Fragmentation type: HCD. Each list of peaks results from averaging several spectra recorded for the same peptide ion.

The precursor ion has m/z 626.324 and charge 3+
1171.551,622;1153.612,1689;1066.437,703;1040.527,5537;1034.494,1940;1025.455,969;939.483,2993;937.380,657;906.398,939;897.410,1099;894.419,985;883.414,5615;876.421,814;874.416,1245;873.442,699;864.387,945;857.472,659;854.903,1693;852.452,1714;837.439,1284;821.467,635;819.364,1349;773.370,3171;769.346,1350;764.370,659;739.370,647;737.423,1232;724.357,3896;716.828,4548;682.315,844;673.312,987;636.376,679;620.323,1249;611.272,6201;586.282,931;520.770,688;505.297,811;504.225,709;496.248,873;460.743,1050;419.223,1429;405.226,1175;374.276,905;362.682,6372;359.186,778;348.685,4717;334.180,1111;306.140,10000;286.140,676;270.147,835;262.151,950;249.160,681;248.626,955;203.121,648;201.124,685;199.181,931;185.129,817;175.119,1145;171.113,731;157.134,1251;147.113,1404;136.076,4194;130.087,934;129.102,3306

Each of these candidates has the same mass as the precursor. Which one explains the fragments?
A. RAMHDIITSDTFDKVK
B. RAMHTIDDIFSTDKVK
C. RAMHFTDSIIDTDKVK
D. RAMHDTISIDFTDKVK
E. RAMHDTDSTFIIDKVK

A: RAMHDIITSDTFDKVK. Count the b and y ions that match: 18 for A, 5 for B, 5 for C, 9 for D and 7 for E.

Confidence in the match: almost certain, 99%
Peak annotations: 129.10: y1-H2O+, 130.09: y1-NH3+, 147.11: y1+, 248.63: b4++, 306.14: b5++, 359.19: b3+, 362.68: b6++, 374.28: y3+, 419.22: b7++, 460.74: b8-H2O++, 496.25: b4+, 520.77: y9++, 611.27: b5+, 620.32: prec-H2O+++, 636.38: y5+, 724.36: b6+, 737.42: y6+, 837.44: b7+, 852.45: y7+, 939.48: y8+, 1040.53: y9+, 1153.61: y10+